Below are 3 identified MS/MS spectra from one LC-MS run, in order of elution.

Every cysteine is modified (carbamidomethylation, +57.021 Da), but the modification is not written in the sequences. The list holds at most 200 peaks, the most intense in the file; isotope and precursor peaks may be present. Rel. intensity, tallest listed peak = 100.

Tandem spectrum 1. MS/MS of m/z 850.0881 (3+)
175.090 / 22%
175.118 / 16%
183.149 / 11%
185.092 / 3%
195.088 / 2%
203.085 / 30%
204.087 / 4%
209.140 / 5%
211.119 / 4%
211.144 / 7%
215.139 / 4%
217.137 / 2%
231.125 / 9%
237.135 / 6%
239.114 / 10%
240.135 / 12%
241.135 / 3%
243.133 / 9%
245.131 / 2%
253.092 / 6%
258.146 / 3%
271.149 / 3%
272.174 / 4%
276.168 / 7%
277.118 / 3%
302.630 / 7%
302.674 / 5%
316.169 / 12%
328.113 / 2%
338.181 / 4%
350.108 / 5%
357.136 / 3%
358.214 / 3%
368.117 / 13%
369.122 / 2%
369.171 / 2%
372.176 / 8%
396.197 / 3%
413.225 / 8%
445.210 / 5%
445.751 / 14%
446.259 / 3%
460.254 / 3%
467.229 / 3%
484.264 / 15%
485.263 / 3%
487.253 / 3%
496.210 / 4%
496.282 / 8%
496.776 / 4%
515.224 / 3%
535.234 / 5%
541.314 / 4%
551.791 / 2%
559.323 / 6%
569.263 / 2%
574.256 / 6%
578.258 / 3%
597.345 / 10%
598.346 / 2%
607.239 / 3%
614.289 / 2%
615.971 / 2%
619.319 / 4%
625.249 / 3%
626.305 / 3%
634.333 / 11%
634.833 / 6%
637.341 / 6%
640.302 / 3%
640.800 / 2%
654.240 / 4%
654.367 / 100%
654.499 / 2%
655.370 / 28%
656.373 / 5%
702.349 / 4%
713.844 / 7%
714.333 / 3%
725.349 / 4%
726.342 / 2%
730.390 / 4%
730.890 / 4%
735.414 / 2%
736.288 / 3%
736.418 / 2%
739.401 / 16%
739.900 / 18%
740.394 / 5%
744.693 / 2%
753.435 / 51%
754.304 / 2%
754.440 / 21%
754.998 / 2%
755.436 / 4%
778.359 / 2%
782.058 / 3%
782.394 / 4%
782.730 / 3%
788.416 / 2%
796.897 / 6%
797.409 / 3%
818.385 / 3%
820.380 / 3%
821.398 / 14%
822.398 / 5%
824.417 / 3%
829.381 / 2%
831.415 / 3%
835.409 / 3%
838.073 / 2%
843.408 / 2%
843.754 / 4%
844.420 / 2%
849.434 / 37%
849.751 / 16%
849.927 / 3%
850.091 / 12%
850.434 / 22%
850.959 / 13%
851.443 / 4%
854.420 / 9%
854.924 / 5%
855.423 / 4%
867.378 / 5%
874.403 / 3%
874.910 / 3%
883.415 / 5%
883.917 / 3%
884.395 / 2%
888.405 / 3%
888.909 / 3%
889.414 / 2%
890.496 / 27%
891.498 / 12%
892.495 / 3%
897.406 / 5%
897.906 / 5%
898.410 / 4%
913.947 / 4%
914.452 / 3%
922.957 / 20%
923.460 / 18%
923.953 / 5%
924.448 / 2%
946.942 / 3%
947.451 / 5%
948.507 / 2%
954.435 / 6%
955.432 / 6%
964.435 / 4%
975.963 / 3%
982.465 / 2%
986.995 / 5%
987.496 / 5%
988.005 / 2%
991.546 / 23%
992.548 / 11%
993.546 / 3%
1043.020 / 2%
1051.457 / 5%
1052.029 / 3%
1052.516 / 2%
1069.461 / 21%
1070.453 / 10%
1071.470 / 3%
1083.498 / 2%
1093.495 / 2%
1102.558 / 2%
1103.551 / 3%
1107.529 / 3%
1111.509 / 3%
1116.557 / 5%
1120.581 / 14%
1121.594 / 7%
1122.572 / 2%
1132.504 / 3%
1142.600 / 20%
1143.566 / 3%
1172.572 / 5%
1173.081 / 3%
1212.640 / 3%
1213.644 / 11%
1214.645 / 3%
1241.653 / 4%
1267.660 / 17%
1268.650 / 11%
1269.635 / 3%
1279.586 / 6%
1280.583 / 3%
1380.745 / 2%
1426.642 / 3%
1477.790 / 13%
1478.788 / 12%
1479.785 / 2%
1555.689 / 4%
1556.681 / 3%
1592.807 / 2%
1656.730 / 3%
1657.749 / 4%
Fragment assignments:
175.118	y1
276.168	y2
413.225	y3
484.264	y4
597.345	y5
654.367	y6
753.435	y7
890.496	y8
445.751	y8++
991.546	y9
496.282	y9++
1120.581	y10
1267.660	y11
634.333	y11++
1380.745	y12
1477.790	y13
739.401	y13++
1592.807	y14
796.897	y14++
854.420	y15++
922.957	y16++
986.995	y17++
1172.572	y20++
782.058	y20+++
203.085	b2
316.169	b3
445.210	b4
574.256	b5
702.349	b6
954.435	b8
1069.461	b9
535.234	b9++
1279.586	b11
640.302	b11++
1426.642	b12
713.844	b12++
1555.689	b13
778.359	b13++
1656.730	b14
897.406	b15++
946.942	b16++
396.197	y3-NH3
467.229	y4-NH3
637.341	y6-NH3
735.414	y7-H2O
1102.558	y10-H2O
1103.551	y10-NH3
551.791	y10-H2O++
730.390	y13-H2O++
730.890	y13-NH3++
913.947	y16-H2O++
1043.020	y18-NH3++
1107.529	y19-NH3++
821.398	b7-H2O
1051.457	b9-H2O
820.380	b14-NH3++
888.405	b15-H2O++
175.090	a2
843.408	p-H2O+++
843.754	p-NH3+++
183.149	internal-PI-CO
209.140	internal-HV-CO
211.119	internal-TH-CO
211.144	internal-PI
215.139	internal-LE-CO
217.137	internal-ML-CO
237.135	internal-HV
239.114	internal-TH
240.135	internal-EK-H2O
243.133	internal-LE
245.131	internal-ML
253.092	internal-HD
258.146	internal-EK
277.118	internal-FE
328.113	internal-DDP
338.181	internal-THV
358.214	internal-PIF
368.117	internal-HDD
372.176	internal-LEE
487.253	internal-PIFE
515.224	internal-FETH
204.087	b2 13C
241.135	internal-EK-H2O 13C
369.122	internal-HDD 13C
485.263	y4 13C
598.346	y5 13C
634.833	y11++ 13C
640.800	b11++ 13C
655.370	y6 13C
656.373	y6 13C2
736.418	y7-H2O 13C
739.900	y13++ 13C
754.440	y7 13C
782.394	y20+++ 13C
782.730	y20+++ 13C2
822.398	b7-H2O 13C
854.924	y15++ 13C
855.423	y15++ 13C2
888.909	b15-H2O++ 13C
889.414	b15-H2O++ 13C2
891.498	y8 13C
892.495	y8 13C2
897.906	b15++ 13C
898.410	b15++ 13C2
914.452	y16-H2O++ 13C
923.460	y16++ 13C
947.451	b16++ 13C
955.432	b8 13C
987.496	y17++ 13C
988.005	y17++ 13C2
992.548	y9 13C
993.546	y9 13C2
1121.594	y10 13C
1173.081	y20++ 13C
1280.583	b11 13C
1478.788	y13 13C
1479.785	y13 13C2
1556.681	b13 13C
Proposed peptide: AMLEEKHDDPIFETHVGIAHTR picked at isotope +2
Confidence: very high

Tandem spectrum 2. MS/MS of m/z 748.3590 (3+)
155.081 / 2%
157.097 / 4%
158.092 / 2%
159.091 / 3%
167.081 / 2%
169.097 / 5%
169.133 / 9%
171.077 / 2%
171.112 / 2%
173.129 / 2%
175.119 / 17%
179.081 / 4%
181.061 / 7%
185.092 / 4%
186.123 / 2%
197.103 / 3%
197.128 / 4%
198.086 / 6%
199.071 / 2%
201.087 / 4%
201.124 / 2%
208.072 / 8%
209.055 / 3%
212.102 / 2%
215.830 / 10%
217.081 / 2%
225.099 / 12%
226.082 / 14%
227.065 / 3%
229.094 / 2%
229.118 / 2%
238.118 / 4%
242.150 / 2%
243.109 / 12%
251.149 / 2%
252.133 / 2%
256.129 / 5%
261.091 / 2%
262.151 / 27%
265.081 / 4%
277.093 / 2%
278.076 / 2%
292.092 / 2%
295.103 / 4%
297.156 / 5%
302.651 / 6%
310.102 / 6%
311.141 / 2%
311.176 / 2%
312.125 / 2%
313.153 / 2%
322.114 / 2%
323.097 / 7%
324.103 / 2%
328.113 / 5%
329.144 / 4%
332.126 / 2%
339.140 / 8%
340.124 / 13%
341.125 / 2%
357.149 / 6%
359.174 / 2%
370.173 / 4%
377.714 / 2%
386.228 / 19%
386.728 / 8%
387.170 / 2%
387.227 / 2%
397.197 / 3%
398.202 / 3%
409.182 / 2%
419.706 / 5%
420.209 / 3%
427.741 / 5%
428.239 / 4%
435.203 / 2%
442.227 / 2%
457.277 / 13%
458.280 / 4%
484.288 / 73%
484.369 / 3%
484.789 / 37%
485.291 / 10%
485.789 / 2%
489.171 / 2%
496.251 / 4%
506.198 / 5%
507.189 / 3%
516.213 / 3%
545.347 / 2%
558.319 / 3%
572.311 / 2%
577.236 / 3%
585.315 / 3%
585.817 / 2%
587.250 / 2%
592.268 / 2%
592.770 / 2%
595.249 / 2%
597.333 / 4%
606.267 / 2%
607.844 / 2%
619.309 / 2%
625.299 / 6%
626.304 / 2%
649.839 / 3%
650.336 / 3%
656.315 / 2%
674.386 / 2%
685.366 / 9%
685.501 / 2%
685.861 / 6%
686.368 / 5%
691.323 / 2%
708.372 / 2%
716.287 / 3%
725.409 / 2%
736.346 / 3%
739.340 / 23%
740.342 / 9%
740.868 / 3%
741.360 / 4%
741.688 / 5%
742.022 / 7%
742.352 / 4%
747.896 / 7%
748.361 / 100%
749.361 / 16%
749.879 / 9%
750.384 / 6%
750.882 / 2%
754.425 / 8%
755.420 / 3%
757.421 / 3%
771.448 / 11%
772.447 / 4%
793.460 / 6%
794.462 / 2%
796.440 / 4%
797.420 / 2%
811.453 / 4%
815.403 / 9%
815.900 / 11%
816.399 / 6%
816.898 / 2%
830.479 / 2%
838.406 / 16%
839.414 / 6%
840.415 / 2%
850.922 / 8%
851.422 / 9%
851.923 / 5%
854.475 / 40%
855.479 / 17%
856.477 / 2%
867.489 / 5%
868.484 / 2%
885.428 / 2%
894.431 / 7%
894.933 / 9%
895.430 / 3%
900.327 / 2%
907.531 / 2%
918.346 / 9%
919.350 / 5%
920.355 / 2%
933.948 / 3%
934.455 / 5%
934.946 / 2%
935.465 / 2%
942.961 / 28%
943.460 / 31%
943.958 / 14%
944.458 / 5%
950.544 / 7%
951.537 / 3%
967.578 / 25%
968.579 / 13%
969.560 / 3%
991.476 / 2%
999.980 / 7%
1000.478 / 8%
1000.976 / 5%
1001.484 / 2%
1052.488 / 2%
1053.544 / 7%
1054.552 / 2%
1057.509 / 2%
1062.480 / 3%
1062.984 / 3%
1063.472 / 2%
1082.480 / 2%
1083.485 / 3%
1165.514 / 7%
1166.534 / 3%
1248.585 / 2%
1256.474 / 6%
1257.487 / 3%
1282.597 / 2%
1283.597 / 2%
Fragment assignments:
175.119	y1
545.347	y4
674.386	y5
771.448	y6
386.228	y6++
967.578	y8
484.288	y8++
585.315	y10++
649.839	y11++
685.366	y12++
815.403	y14++
850.922	y15++
894.431	y16++
942.961	y17++
999.980	y18++
243.109	b2
357.149	b3
158.092	y1-NH3
754.425	y6-NH3
377.714	y6-NH3++
950.544	y8-NH3
740.868	y13-H2O++
741.360	y13-NH3++
885.428	y16-H2O++
933.948	y17-H2O++
934.455	y17-NH3++
991.476	y18-NH3++
225.099	b2-H2O
226.082	b2-NH3
339.140	b3-H2O
340.124	b3-NH3
595.249	b6-NH3
1256.474	b12-H2O
157.097	internal-PS-CO
167.081	internal-PS-H2O
169.133	internal-PV-CO
185.092	internal-PS
197.128	internal-PV
199.071	internal-ES-H2O
201.087	internal-EA
212.102	internal-NP
217.081	internal-ES
229.094	internal-NN
238.118	internal-PSA-H2O
256.129	internal-PSA
261.091	internal-ME
332.126	internal-AME
370.173	internal-NPSA
387.170	internal-PSAM
516.213	internal-PSAME
587.250	internal-PSAMEA
597.333	internal-PEITR
341.125	b3-NH3 13C
386.728	y6++ 13C
387.227	y6++ 13C2
484.789	y8++ 13C
485.291	y8++ 13C2
485.789	y8++ 13C3
585.817	y10++ 13C
650.336	y11++ 13C
772.447	y6 13C
815.900	y14++ 13C
816.399	y14++ 13C2
816.898	y14++ 13C3
851.422	y15++ 13C
851.923	y15++ 13C2
894.933	y16++ 13C
895.430	y16++ 13C2
943.460	y17++ 13C
943.958	y17++ 13C2
944.458	y17++ 13C3
968.579	y8 13C
1000.478	y18++ 13C
1000.976	y18++ 13C2
1001.484	y18++ 13C3
1257.487	b12-H2O 13C
Proposed peptide: QNNPSAMEAESDPVPEITRR picked at isotope +2
Confidence: very high

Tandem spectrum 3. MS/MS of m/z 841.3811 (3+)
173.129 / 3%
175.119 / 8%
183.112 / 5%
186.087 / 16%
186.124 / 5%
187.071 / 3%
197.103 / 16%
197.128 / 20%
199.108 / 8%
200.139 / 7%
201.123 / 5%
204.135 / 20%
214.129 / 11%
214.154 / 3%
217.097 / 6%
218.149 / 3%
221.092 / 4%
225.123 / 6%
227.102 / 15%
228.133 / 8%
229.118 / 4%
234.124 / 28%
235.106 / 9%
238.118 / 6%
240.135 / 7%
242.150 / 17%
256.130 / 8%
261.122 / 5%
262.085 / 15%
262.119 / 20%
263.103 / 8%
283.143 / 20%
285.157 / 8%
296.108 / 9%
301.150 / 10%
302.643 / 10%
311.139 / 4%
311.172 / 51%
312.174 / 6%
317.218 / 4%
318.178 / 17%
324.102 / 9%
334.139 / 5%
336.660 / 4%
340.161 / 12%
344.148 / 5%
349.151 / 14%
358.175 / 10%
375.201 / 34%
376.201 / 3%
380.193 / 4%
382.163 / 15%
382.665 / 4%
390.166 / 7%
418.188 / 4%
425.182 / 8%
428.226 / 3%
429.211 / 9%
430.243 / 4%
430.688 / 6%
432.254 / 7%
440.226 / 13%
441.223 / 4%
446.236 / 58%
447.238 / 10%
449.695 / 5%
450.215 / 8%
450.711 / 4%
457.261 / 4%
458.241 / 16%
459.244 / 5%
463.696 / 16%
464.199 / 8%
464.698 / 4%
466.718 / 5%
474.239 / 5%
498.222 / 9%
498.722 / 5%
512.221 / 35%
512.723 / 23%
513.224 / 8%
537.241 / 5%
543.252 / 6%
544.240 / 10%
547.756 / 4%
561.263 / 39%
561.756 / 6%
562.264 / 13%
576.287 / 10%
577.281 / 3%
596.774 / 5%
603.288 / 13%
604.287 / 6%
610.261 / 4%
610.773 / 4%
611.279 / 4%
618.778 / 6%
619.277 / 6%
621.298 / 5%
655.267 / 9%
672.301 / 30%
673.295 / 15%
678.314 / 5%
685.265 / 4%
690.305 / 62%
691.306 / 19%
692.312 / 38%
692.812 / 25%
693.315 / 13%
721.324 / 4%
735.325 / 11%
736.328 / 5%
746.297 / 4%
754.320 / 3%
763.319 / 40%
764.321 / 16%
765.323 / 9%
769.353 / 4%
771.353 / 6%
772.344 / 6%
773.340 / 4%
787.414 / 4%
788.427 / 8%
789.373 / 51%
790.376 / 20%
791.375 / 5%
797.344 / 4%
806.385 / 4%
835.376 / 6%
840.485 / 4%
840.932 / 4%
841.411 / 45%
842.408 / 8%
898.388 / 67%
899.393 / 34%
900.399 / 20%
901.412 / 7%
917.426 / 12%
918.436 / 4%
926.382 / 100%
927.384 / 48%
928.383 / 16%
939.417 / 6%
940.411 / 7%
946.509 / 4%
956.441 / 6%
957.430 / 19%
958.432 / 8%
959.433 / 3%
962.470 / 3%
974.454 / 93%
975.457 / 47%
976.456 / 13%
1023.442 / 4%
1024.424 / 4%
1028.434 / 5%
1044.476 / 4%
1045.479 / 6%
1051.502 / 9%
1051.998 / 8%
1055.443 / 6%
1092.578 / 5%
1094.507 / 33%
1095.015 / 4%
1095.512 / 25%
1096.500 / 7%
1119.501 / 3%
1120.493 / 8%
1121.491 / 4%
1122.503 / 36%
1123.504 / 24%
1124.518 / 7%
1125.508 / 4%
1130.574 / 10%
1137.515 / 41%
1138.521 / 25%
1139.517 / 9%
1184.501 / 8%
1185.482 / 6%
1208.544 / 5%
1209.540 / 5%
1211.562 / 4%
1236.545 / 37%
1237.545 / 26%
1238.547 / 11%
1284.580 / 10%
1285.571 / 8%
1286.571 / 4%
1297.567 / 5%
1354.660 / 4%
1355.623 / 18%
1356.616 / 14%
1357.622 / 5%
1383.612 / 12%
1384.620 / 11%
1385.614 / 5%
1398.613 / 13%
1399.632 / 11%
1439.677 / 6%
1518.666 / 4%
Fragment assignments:
204.135	y2
318.178	y3
375.201	y4
446.236	y5
561.263	y6
690.305	y7
789.373	y8
917.426	y9
974.454	y10
1137.515	y11
1284.580	y12
214.129	b2
440.226	b4
603.288	b5
763.319	b6
382.163	b6++
926.382	b7
463.696	b7++
1023.442	b8
512.221	b8++
1122.503	b9
561.756	b9++
1236.545	b10
618.778	b10++
1383.612	b11
692.312	b11++
186.124	y2-H2O
301.150	y3-NH3
358.175	y4-NH3
429.211	y5-NH3
543.252	y6-H2O
544.240	y6-NH3
672.301	y7-H2O
772.344	y8-NH3
450.215	y9-H2O++
956.441	y10-H2O
957.430	y10-NH3
1119.501	y11-H2O
1120.493	y11-NH3
197.103	b2-NH3
746.297	b6-NH3
610.261	b10-NH3++
735.325	a6
898.388	a7
1094.507	a9
1208.544	a10
1355.623	a11
186.087	internal-GQ
187.071	internal-DA
197.128	internal-PV
199.108	internal-PE-CO
200.139	internal-QV-CO
201.123	internal-VE-CO
221.092	internal-YG
227.102	internal-PE
228.133	internal-QV
229.118	internal-VE
234.124	internal-NF-CO
261.122	internal-YP
262.119	internal-NF
283.143	internal-FY-CO
285.157	internal-GQV
296.108	internal-YC-CO
311.139	internal-FY
311.172	internal-PVN
324.102	internal-YC
344.148	internal-VED
349.151	internal-YGQ
390.166	internal-PEY
425.182	internal-NFY
458.241	internal-PVNF
312.174	internal-PVN 13C
376.201	y4 13C
382.665	b6++ 13C
447.238	y5 13C
459.244	internal-PVNF 13C
464.199	b7++ 13C
464.698	b7++ 13C2
512.723	b8++ 13C
513.224	b8++ 13C2
562.264	y6 13C
604.287	b5 13C
619.277	b10++ 13C
691.306	y7 13C
692.812	b11++ 13C
693.315	b11++ 13C2
736.328	a6 13C
764.321	b6 13C
765.323	b6 13C2
790.376	y8 13C
791.375	y8 13C2
899.393	a7 13C
900.399	a7 13C2
918.436	y9 13C
927.384	b7 13C
928.383	b7 13C2
958.432	y10-NH3 13C
959.433	y10-NH3 13C2
975.457	y10 13C
976.456	y10 13C2
1095.512	a9 13C
1121.491	y11-NH3 13C
1123.504	b9 13C
1138.521	y11 13C
1139.517	y11 13C2
1209.540	a10 13C
1237.545	b10 13C
1238.547	b10 13C2
1356.616	a11 13C
1357.622	a11 13C2
1384.620	b11 13C
1385.614	b11 13C2
Proposed peptide: GRPEYCYPVNFYGQVEDAGNGK picked at isotope +2
Confidence: very high

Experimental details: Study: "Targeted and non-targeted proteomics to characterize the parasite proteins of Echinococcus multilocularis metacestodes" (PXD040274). Biological source: Echinococcus multilocularis. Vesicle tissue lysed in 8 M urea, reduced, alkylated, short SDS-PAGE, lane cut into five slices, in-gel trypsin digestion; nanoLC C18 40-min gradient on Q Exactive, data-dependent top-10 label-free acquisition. Experimental condition: material: metacestode vesicle tissue; method: nanoLC C18, Q Exactive, data-dependent label-free. The peptides result from digestion with trypsin. Tandem mass spectra were obtained by HCD.